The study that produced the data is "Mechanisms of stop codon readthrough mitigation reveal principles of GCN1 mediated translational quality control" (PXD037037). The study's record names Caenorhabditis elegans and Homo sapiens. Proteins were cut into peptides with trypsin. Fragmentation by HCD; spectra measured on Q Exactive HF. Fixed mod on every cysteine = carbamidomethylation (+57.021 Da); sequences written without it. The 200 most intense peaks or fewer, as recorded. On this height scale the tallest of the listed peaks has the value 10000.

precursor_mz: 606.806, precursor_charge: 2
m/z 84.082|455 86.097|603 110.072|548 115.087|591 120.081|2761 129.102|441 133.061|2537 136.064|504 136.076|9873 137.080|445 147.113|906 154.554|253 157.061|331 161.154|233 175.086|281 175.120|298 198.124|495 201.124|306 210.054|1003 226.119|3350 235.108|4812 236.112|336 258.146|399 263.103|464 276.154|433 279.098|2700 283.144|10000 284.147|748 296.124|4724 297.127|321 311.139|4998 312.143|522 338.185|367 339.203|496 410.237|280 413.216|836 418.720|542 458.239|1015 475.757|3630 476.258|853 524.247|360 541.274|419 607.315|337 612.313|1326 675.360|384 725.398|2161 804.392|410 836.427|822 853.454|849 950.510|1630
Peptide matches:
  DFPQLAQHEK (99%)
Formula: C54H81N15O17
Intensity explained: 36%
Bond coverage: 8 of 9
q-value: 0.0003
Protein: NADH dehydrogenase [ubiquinone] 1 beta subcomplex subunit 3 (ndub-3, Q18095)
Observed mass: 1211.597 Da
What each peak is:
ion	m/z
y1	147.113
y2	276.154
y3	413.216
y4	541.274
y5	612.313
y6	725.398
y7	853.454
y8	950.510
y8^2	475.757
b2	263.103
y1-18	129.102
y2-18	258.146
y4-17	524.247
y7-17	836.427
y7-17^2	418.720
a2	235.108
PQL internal	339.203
PQLAQH internal	675.360
imm K-17	84.082
imm L/I	86.097
imm H	110.072
imm F	120.081
a2+i	236.112
y8^2+i	476.258